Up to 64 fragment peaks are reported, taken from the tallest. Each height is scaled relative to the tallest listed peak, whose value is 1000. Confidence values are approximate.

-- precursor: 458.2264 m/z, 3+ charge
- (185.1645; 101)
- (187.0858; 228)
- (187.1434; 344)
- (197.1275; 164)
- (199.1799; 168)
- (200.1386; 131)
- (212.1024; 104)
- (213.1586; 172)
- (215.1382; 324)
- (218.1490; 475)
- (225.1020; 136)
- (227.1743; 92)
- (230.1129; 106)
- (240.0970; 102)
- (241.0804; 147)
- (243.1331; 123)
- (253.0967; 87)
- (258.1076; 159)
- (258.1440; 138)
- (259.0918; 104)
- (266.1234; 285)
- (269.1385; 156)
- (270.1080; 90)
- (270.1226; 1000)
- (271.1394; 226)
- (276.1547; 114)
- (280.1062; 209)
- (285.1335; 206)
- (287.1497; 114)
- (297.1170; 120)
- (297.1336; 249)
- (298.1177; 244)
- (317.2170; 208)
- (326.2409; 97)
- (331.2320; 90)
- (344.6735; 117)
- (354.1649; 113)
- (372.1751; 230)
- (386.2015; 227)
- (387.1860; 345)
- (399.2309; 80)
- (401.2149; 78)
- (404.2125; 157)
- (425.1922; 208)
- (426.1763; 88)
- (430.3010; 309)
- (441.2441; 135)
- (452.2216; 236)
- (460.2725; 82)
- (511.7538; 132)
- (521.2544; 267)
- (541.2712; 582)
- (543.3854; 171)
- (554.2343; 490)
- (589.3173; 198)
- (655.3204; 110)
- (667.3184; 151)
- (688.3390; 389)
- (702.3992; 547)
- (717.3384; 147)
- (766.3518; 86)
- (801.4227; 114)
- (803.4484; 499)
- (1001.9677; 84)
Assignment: QWQELFHQEK, 99%
Chemical formula: C63H89N17O18; Precursor mass error: +0.2 ppm; Matched intensity: 34%; Cleavages seen: 5 of 9; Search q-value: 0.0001; Protein: Acetolactate synthase (ilvB, Q8KER5); Measured neutral mass: 1371.657 Da
Interpreted peaks:
- (185.1645; 101) <unknown>
- (187.0858; 228) <unknown>
- (187.1434; 344) <unknown>
- (197.1275; 164) <unknown>
- (199.1799; 168) <unknown>
- (200.1386; 131) <unknown>
- (212.1024; 104) <unknown>
- (213.1586; 172) <unknown>
- (215.1382; 324) <unknown>
- (218.1490; 475) <unknown>
- (225.1020; 136) <unknown>
- (227.1743; 92) <unknown>
- (230.1129; 106) <unknown>
- (240.0970; 102) <unknown>
- (241.0804; 147) <unknown>
- (243.1331; 123) <unknown>
- (253.0967; 87) <unknown>
- (258.1076; 159) <unknown>
- (258.1440; 138) <y2-H2O>
- (259.0918; 104) <unknown>
- (266.1234; 285) <unknown>
- (269.1385; 156) <unknown>
- (270.1080; 90) <unknown>
- (270.1226; 1000) <unknown>
- (271.1394; 226) <y4(2+)>
- (276.1547; 114) <y2>
- (280.1062; 209) <unknown>
- (285.1335; 206) <unknown>
- (287.1497; 114) <a2>
- (297.1170; 120) <unknown>
- (297.1336; 249) <b2-H2O>
- (298.1177; 244) <b2-NH3>
- (317.2170; 208) <unknown>
- (326.2409; 97) <unknown>
- (331.2320; 90) <unknown>
- (344.6735; 117) <y5(2+)>
- (354.1649; 113) <unknown>
- (372.1751; 230) <unknown>
- (386.2015; 227) <y3-H2O>
- (387.1860; 345) <y3-NH3>
- (399.2309; 80) <unknown>
- (401.2149; 78) <y6(2+)>
- (404.2125; 157) <y3>
- (425.1922; 208) <b3-H2O>
- (426.1763; 88) <b3-NH3>
- (430.3010; 309) <unknown>
- (441.2441; 135) <unknown>
- (452.2216; 236) <p-H2O(3+)>
- (460.2725; 82) <unknown>
- (511.7538; 132) <unknown>
- (521.2544; 267) <y8-NH3(2+)>
- (541.2712; 582) <y4>
- (543.3854; 171) <unknown>
- (554.2343; 490) <b4-H2O>
- (589.3173; 198) <unknown>
- (655.3204; 110) <unknown>
- (667.3184; 151) <b5-H2O>
- (688.3390; 389) <y5>
- (702.3992; 547) <unknown>
- (717.3384; 147) <unknown>
- (766.3518; 86) <unknown>
- (801.4227; 114) <y6>
- (803.4484; 499) <unknown>
- (1001.9677; 84) <unknown>
Likely interfering peptide: LTLEEIAK, 2+, precursor 458.77. Ions: b2 at 215.1382; y2 at 218.1490; y3 at 331.2320; y4 at 460.2725; y5 at 589.3173; y6 at 702.3992; y7 at 803.4484

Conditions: Sample origin: Chlorobaculum tepidum TLS. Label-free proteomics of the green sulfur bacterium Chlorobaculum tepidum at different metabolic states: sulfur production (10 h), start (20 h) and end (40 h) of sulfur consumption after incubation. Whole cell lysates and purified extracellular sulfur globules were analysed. Lysis in S-TRAP buffer, TCEP/IAA, S-TRAP digestion, C18 desalting; nanoLC (C18, 45 min gradient for globules, 180 min for cells) on Orbitrap Fusion Lumos, DDA, HCD. Conditions of this sample: material: whole cell lysate; time: 20 hours post incubation. Proteolytic enzyme: trypsin. Acquired with HCD fragmentation.